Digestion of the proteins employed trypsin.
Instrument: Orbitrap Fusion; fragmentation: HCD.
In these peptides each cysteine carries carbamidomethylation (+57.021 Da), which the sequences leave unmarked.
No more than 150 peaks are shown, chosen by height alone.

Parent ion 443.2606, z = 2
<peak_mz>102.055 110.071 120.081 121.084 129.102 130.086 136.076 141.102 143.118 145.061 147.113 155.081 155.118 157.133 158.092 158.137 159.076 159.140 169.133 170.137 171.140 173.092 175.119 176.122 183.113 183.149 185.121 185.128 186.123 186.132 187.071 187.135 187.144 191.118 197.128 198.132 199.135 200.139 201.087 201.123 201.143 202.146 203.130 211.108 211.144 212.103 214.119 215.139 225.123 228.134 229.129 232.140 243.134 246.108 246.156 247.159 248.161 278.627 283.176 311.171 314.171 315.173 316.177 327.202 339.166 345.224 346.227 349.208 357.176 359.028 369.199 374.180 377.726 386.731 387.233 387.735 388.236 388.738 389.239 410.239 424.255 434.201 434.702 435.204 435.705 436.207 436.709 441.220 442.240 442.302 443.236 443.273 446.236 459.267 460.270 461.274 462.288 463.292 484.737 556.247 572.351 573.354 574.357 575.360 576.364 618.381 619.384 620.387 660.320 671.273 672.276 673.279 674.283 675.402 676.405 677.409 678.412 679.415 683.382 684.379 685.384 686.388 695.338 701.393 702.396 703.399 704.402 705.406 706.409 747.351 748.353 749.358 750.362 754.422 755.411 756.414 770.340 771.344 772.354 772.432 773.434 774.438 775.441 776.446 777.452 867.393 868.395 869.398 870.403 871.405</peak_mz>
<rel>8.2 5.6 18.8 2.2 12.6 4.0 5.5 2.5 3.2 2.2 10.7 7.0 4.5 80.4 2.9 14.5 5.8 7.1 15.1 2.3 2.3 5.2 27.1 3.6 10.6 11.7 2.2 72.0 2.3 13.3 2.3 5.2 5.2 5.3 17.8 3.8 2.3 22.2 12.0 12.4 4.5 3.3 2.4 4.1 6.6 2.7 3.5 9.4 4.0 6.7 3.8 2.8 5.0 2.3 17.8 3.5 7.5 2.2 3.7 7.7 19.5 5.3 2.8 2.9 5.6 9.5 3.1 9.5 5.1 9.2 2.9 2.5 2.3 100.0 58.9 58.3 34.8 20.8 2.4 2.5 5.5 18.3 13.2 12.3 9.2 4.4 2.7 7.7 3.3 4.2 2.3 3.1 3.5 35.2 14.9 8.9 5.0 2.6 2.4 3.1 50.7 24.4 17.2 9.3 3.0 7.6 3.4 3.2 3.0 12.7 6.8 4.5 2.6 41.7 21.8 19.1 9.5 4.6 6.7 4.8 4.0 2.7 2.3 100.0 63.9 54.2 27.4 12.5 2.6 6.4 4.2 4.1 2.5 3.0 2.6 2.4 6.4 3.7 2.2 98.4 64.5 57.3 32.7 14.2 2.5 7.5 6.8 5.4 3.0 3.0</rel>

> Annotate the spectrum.
175.119,y1 +R
246.156,y2 +A
345.224,y3 +V
459.267,y4 +N
572.351,y5 +L
701.393,y6 +E
772.432,y7 +A
185.128,b2 +IA
314.171,b3 +E
158.092,y1-NH3
229.129,y2-NH3
683.382,y6-H2O
754.422,y7-H2O
755.411,y7-NH3
157.133,a2
173.092,internal AE-CO
186.123,internal NV-CO
200.139,internal LN-CO
201.087,internal AE
214.119,internal NV
215.139,internal EL-CO
225.123,internal EL-H2O
228.134,internal LN
243.134,internal EL
327.202,internal LNV
339.166,internal ELN-H2O
357.176,internal ELN
102.055,imm E
158.137,a2 isotope
176.122,y1 isotope
186.132,b2 isotope
201.143,internal LN-CO isotope
247.159,y2 isotope
315.173,b3 isotope
346.227,y3 isotope
460.270,y4 isotope
461.274,y4 2nd isotope
573.354,y5 isotope
574.357,y5 2nd isotope
575.360,y5 3rd isotope
684.379,y6-H2O isotope
685.384,y6-H2O 2nd isotope
686.388,y6-H2O 3rd isotope
702.396,y6 isotope
703.399,y6 2nd isotope
704.402,y6 3rd isotope
756.414,y7-NH3 isotope
773.434,y7 isotope
774.438,y7 2nd isotope
775.441,y7 3rd isotope

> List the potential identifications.
* IAELNVAR (prob. 99%)
Looks chimeric with: LPGGVITTK, charge 2, m/z 443.27; its peaks: y1 147.113, b2 211.144, y2 248.161, y3 349.208, b5 424.255, y4 462.288, y6 618.381, y7 675.402